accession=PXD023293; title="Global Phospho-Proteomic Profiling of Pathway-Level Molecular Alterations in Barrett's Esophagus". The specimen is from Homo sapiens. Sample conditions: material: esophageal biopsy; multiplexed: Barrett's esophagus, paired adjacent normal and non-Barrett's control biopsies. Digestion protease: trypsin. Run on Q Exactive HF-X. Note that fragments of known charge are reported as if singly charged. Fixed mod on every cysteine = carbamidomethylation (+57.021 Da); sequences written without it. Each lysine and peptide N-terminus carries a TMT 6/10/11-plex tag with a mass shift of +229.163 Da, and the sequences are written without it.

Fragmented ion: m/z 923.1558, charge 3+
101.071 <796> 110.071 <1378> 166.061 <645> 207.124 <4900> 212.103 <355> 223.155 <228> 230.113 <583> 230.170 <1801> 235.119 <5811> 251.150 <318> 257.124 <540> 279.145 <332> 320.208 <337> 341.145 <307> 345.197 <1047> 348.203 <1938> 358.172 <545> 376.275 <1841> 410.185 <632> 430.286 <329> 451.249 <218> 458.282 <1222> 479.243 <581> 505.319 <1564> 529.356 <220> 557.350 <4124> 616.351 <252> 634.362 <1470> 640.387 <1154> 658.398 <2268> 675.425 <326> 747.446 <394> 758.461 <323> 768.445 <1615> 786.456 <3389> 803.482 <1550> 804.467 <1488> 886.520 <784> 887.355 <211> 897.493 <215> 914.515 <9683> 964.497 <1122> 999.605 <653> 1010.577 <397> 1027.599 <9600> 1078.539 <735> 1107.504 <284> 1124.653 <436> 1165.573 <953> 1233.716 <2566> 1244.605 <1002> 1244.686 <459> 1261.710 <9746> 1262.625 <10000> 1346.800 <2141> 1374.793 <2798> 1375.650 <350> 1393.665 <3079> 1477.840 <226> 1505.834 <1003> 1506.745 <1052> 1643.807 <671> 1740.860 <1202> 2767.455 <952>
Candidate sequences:
  DLVTQQLPHLMPSNCGLEEK 99%
Modified residues: only the fixed ones | Calculated mass: 2766.4450 Da | Backbone bonds with an ion: 19 of 19 | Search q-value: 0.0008 | Protein: Protein S100-A14 (S100A14, Q9HCY8) | Measured neutral mass: 2766.446 Da | Residues whose order the peaks leave open: none
Explained peaks:
- imm. Q, 101.071
- imm. H, 110.071
- int(PH-28), 207.124
- int(TQ-18), 212.103
- int(HL-28), 223.155
- int(TQ), 230.113
- intact tag, 230.170
- int(PH), 235.119
- int(HL), 251.150
- int(QQ), 257.124
- b1, 345.197
- int(LPH), 348.203
- int(TQQ), 358.172
- y1, 376.275
- a2, 430.286
- b2, 458.282
- int(PHLM), 479.243
- y2, 505.319
- a3, 529.356
- b3, 557.350
- y3-18, 616.351
- y3, 634.362
- b4-18, 640.387
- b4, 658.398
- y4, 747.446
- a5, 758.461
- b5-18, 768.445
- b5, 786.456
- y5, 804.467
- a6, 886.520
- b6-17, 897.493
- b6, 914.515
- y6, 964.497
- a7, 999.605
- b7-17, 1010.577
- b7, 1027.599
- y7, 1078.539
- b8, 1124.653
- y8, 1165.573
- a9, 1233.716
- y9-18, 1244.605
- b9-17, 1244.686
- b9, 1261.710
- y9, 1262.625
- a10, 1346.800
- b10, 1374.793
- y10-18, 1375.650
- y10, 1393.665
- a11, 1477.840
- b11, 1505.834
- y11, 1506.745
- y12, 1643.807
- y13, 1740.860
- p, 2767.455